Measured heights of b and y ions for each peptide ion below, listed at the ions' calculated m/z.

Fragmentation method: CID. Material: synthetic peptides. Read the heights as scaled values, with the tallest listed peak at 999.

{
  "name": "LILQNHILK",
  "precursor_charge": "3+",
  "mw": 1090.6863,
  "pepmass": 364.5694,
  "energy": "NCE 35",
  "msms": [[376.724, 58, "y(6) 2+"], [416.756, 154, "b(7) 2+"], [433.266, 999, "y(7) 2+"], [489.808, 596, "y(8) 2+"], [624.383, 154, "y(5)"], [719.420, 77, "b(6)"], [752.441, 38, "y(6)"]]
}

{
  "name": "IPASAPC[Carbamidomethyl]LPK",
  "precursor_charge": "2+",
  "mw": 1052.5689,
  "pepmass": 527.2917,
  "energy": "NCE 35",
  "msms": [[211.144, 30, "b(2)"], [244.166, 30, "y(2)"], [282.181, 20, "b(3)"], [369.213, 10, "b(4)"], [422.223, 30, "y(8) 2+"], [440.250, 40, "b(5)"], [470.750, 999, "y(9) 2+"], [517.280, 20, "y(4)"], [614.333, 140, "y(5)"], [685.370, 50, "y(6)"], [772.402, 110, "y(7)"], [810.418, 30, "b(8)"], [843.439, 170, "y(8)"], [940.492, 40, "y(9)"]]
}

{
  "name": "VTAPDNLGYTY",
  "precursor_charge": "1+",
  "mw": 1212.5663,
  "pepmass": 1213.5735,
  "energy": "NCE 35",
  "msms": [[598.283, 40, "b(6)"], [616.298, 20, "y(5)"], [711.367, 130, "b(7)"], [730.341, 50, "y(6)"], [768.389, 50, "b(8)"], [931.452, 230, "b(9)"], [942.420, 999, "y(8)"], [1013.457, 440, "y(9)"], [1032.500, 200, "b(10)"], [1114.505, 20, "y(10)"]]
}

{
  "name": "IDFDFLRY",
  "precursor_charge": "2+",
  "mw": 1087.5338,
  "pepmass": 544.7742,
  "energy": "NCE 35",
  "msms": [[182.081, 110, "y(1)"], [229.118, 380, "b(2)"], [338.182, 220, "y(2)"], [376.187, 70, "b(3)"], [430.719, 160, "y(6) 2+"], [451.266, 230, "y(3)"], [454.237, 400, "b(7) 2+"], [488.232, 20, "y(7) 2+"], [491.214, 180, "b(4)"], [598.335, 290, "y(4)"], [638.282, 100, "b(5)"], [713.362, 300, "y(5)"], [751.366, 110, "b(6)"], [860.430, 999, "y(6)"], [907.467, 260, "b(7)"], [975.457, 150, "y(7)"]]
}

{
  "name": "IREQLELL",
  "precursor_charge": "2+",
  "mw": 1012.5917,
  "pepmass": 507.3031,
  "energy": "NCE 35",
  "msms": [[245.186, 200, "y(2)"], [270.192, 30, "b(2)"], [374.229, 50, "y(3)"], [385.214, 110, "b(6) 2+"], [399.235, 20, "b(3)"], [441.756, 999, "b(7) 2+"], [450.761, 40, "y(7) 2+"], [487.313, 30, "y(4)"], [527.294, 50, "b(4)"], [640.378, 150, "b(5)"], [744.414, 20, "y(6)"], [769.420, 490, "b(6)"], [882.504, 310, "b(7)"]]
}

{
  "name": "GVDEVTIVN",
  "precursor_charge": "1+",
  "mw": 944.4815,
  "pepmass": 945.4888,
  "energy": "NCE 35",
  "msms": [[446.261, 37, "y(4)"], [500.235, 49, "b(5)"], [601.283, 85, "b(6)"], [714.367, 816, "b(7)"], [789.399, 24, "y(7)"], [813.435, 999, "b(8)"]]
}

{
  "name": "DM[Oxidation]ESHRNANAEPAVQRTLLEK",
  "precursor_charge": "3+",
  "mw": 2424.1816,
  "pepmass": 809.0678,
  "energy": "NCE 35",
  "msms": [[276.155, 33, "y(2)"], [389.239, 67, "y(3)"], [479.144, 67, "b(4)"], [529.322, 33, "y(9) 2+"], [536.217, 200, "b(9) 2+"], [571.736, 200, "b(10) 2+"], [577.848, 999, "y(10) 2+"], [603.371, 33, "y(5)"], [636.257, 466, "b(11) 2+"], [642.370, 67, "y(11) 2+"], [677.888, 33, "y(12) 2+"], [684.784, 100, "b(12) 2+"], [720.302, 133, "b(13) 2+"], [734.910, 67, "y(13) 2+"], [759.472, 133, "y(6)"], [769.836, 67, "b(14) 2+"], [770.428, 400, "y(14) 2+"], [772.304, 100, "b(6)"], [827.450, 33, "y(15) 2+"], [887.531, 100, "y(7)"], [905.500, 67, "y(16) 2+"], [911.916, 33, "b(16) 2+"], [957.384, 33, "b(8)"], [962.440, 33, "b(17) 2+"], [974.030, 100, "y(17) 2+"], [986.599, 166, "y(8)"], [1017.546, 100, "y(18) 2+"], [1018.982, 133, "b(18) 2+"], [1057.636, 67, "y(9)"], [1075.524, 333, "b(19) 2+"], [1082.067, 100, "y(19) 2+"], [1140.045, 433, "b(20) 2+"], [1142.464, 67, "b(10)"], [1154.689, 633, "y(10)"], [1155.585, 433, "y(20) 2+"], [1271.507, 300, "b(11)"]]
}

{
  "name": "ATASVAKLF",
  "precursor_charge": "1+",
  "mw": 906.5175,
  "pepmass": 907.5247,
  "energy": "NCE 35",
  "msms": [[407.265, 50, "y(3)"], [430.230, 40, "b(5)"], [478.302, 40, "y(4)"], [501.267, 60, "b(6)"], [577.371, 10, "y(5)"], [629.362, 120, "b(7)"], [664.403, 20, "y(6)"], [735.440, 20, "y(7)"], [742.446, 999, "b(8)"]]
}

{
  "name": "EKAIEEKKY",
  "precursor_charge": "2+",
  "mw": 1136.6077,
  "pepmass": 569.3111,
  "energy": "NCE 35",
  "msms": [[182.081, 49, "y(1)"], [258.145, 134, "b(2)"], [310.176, 353, "y(2)"], [329.182, 158, "b(3)"], [350.679, 24, "b(6) 2+"], [414.727, 85, "b(7) 2+"], [438.271, 414, "y(3)"], [440.742, 85, "y(7) 2+"], [442.266, 85, "b(4)"], [478.774, 999, "b(8) 2+"], [504.790, 414, "y(8) 2+"], [696.356, 402, "y(5)"], [700.351, 207, "b(6)"], [809.440, 256, "y(6)"], [828.446, 292, "b(7)"], [880.477, 707, "y(7)"], [956.541, 73, "b(8)"]]
}

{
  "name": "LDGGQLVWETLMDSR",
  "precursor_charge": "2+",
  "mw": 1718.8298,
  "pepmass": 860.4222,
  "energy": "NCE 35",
  "msms": [[262.151, 50, "y(2)"], [343.161, 20, "b(4)"], [377.178, 40, "y(3)"], [426.200, 20, "y(7) 2+"], [471.220, 70, "b(5)"], [508.218, 80, "y(4)"], [568.774, 40, "y(9) 2+"], [584.304, 70, "b(6)"], [621.302, 70, "y(5)"], [625.316, 30, "y(10) 2+"], [683.372, 200, "b(7)"], [689.345, 30, "y(11) 2+"], [717.856, 40, "y(12) 2+"], [722.350, 230, "y(6)"], [746.367, 50, "y(13) 2+"], [803.880, 100, "y(14) 2+"], [851.393, 999, "y(7)"], [869.452, 30, "b(8)"], [998.494, 120, "b(9)"], [1037.472, 999, "y(8)"], [1099.542, 40, "b(10)"], [1136.541, 340, "y(9)"], [1212.626, 100, "b(11)"], [1249.625, 150, "y(10)"], [1343.666, 40, "b(12)"], [1377.683, 10, "y(11)"], [1434.705, 40, "y(12)"], [1458.693, 50, "b(13)"], [1545.725, 20, "b(14)"]]
}

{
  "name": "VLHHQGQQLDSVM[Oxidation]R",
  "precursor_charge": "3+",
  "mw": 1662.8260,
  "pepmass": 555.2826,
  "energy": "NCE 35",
  "msms": [[175.119, 42, "y(1)"], [213.160, 62, "b(2)"], [322.154, 62, "y(2)"], [350.219, 62, "b(3)"], [368.687, 42, "y(6) 2+"], [400.712, 250, "b(7) 2+"], [421.223, 62, "y(3)"], [432.716, 62, "y(7) 2+"], [464.741, 999, "b(8) 2+"], [487.278, 104, "b(4)"], [496.745, 42, "y(8) 2+"], [508.255, 354, "y(4)"], [521.283, 687, "b(9) 2+"], [525.256, 146, "y(9) 2+"], [578.797, 187, "b(10) 2+"], [589.285, 83, "y(10) 2+"], [615.336, 62, "b(5)"], [622.313, 125, "b(11) 2+"], [623.282, 666, "y(5)"], [657.815, 104, "y(11) 2+"], [672.358, 83, "b(6)"], [726.344, 583, "y(12) 2+"], [736.366, 312, "y(6)"], [745.364, 62, "b(13) 2+"], [782.886, 42, "y(13) 2+"], [800.416, 146, "b(7)"], [864.424, 125, "y(7)"], [928.475, 42, "b(8)"]]
}

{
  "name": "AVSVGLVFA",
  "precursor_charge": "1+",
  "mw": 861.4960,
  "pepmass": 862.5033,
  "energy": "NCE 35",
  "msms": [[336.192, 10, "y(3)"], [357.213, 20, "b(4)"], [506.297, 80, "y(5)"], [527.319, 280, "b(6)"], [605.366, 150, "y(6)"], [626.387, 999, "b(7)"], [692.398, 270, "y(7)"], [773.456, 749, "b(8)"], [791.466, 30, "y(8)"]]
}

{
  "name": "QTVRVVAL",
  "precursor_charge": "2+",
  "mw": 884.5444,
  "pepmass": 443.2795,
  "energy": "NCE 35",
  "msms": [[132.102, 150, "y(1)"], [203.139, 659, "y(2)"], [230.114, 250, "b(2)"], [243.145, 30, "b(4) 2+"], [292.679, 30, "b(5) 2+"], [302.207, 50, "y(3)"], [328.726, 130, "y(6) 2+"], [329.182, 70, "b(3)"], [342.214, 160, "b(6) 2+"], [377.732, 999, "b(7) 2+"], [379.250, 20, "y(7) 2+"], [401.276, 40, "y(4)"], [485.283, 50, "b(4)"], [557.377, 140, "y(5)"], [584.352, 140, "b(5)"], [656.445, 500, "y(6)"], [683.420, 829, "b(6)"], [754.457, 559, "b(7)"]]
}